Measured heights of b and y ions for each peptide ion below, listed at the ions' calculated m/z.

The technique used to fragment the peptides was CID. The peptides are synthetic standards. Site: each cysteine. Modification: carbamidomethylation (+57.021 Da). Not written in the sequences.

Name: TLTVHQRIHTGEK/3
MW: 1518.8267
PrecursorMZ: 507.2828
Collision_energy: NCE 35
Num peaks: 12
215.1390 50 b2
316.1867 10 b3
420.7379 10 y7^2
434.2245 10 y4
475.2825 10 b8^2
484.7672 40 y8^2
553.2967 90 y9^2
571.2834 20 y5
602.8309 70 y10^2
653.3547 999 y11^2
687.3679 80 b12^2
709.8968 30 y12^2

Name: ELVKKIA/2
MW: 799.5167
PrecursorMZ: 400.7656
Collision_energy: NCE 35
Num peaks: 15
203.1390 253 y2
230.1681 211 y4^2
243.1339 324 b2
279.7023 267 y5^2
299.6998 42 b5^2
331.2340 295 y3
336.2444 619 y6^2
342.2024 267 b3
356.2418 999 b6^2
459.3289 506 y4
470.2973 70 b4
558.3973 872 y5
598.3923 197 b5
671.4814 14 y6
711.4763 84 b6

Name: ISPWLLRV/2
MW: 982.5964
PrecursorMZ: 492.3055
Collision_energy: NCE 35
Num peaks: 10
201.1234 30 b2
274.1874 10 y2
387.2714 20 y3
392.2474 999 y6^2
433.7660 150 b7^2
435.7634 30 y7^2
484.2554 20 b4
500.3555 20 y4
597.3395 10 b5
783.4875 90 y6

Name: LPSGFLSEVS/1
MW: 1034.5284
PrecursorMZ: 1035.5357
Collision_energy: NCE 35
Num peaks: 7
502.2660 150 b5
615.3501 140 b6
702.3821 80 b7
825.3989 30 y8
831.4247 350 b8
922.4517 50 y9
930.4931 999 b9

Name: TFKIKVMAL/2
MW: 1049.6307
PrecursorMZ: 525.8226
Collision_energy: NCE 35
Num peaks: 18
203.1390 270 y2
249.1234 240 b2
334.1795 70 y3
359.2365 40 b6^2
377.2183 120 b3
401.7646 999 y7^2
424.7568 80 b7^2
433.2479 70 y4
460.2753 490 b8^2
475.2988 250 y8^2
490.3024 380 b4
561.3429 390 y5
618.3973 80 b5
674.4269 859 y6
717.4658 170 b6
802.5219 939 y7
848.5063 250 b7
919.5434 140 b8

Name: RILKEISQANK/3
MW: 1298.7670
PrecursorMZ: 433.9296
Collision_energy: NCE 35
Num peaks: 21
147.1128 59 y1
261.1557 59 y2
270.1924 88 b2
274.1454 59 y5^2
320.7107 500 b5^2
330.6874 59 y6^2
332.1928 176 y3
377.2527 411 b6^2
383.2765 558 b3
420.7687 59 b7^2
459.2562 29 y8^2
460.2514 147 y4
484.7980 59 b8^2
511.3715 735 b4
520.3166 88 b9^2
547.2834 999 y5
577.3380 646 b10^2
640.4141 176 b5
660.3675 382 y6
753.4981 59 b6
789.4101 88 y7

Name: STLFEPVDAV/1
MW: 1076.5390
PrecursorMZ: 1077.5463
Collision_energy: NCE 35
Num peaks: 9
500.2715 999 y5
578.2820 100 b5
629.3141 170 y6
675.3348 20 b6
774.4033 300 b7
776.3825 90 y7
889.4666 420 y8
960.4673 839 b9
990.5142 40 y9

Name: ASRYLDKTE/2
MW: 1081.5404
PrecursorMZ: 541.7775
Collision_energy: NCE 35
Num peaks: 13
249.1081 240 y2
315.1775 30 b3
377.2031 160 y3
417.7271 70 b7^2
468.2509 999 b8^2
478.2408 20 b4
492.2300 60 y4
506.2589 30 y8^2
591.3250 160 b5
706.3519 529 b6
768.3774 20 y6
834.4468 719 b7
935.4945 30 b8

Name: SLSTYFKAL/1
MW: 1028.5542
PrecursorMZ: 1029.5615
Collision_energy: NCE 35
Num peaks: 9
331.2340 50 y3
478.3024 80 y4
552.2664 50 b5
641.3657 30 y5
699.3348 80 b6
742.4134 30 y6
827.4298 90 b7
829.4454 60 y7
898.4669 999 b8